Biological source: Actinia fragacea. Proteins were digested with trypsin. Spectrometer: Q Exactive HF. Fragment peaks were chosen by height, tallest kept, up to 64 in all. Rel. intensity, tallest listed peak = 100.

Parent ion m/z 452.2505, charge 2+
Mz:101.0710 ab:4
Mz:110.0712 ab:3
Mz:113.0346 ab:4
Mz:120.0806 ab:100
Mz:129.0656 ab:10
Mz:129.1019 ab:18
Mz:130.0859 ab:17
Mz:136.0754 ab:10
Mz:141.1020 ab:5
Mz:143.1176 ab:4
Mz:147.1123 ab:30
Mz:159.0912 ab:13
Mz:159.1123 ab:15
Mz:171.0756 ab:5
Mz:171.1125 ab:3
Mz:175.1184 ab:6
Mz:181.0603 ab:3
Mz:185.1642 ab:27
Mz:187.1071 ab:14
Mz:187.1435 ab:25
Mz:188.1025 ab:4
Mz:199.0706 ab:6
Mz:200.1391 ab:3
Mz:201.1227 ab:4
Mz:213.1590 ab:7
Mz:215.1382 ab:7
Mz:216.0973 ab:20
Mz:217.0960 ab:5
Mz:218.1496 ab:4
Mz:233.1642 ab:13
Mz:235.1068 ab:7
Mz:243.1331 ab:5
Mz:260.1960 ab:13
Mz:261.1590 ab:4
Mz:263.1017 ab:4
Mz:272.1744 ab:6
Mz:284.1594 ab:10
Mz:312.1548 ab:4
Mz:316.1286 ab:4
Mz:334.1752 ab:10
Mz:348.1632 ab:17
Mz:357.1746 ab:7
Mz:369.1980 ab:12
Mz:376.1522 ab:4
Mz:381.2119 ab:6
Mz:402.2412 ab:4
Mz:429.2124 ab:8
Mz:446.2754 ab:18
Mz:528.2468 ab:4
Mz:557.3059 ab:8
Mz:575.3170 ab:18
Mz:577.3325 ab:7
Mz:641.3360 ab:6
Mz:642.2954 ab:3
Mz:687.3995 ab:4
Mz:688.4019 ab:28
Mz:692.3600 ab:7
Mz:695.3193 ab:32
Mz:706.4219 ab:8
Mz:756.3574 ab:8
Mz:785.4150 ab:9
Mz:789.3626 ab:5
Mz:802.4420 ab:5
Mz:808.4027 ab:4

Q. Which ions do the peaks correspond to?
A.
147.11: y1
260.20: y2
446.28: y3
575.32: y4
688.40: y5
802.44: y6
216.10: b2
129.10: y1-H2O
130.09: y1-NH3
557.31: y4-H2O
785.42: y6-NH3
199.07: b2-NH3
312.15: b3-NH3
188.10: a2
357.17: internal NIE
429.21: internal IEW
159.09: Imm-W

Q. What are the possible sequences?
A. TNIEWLK (99%)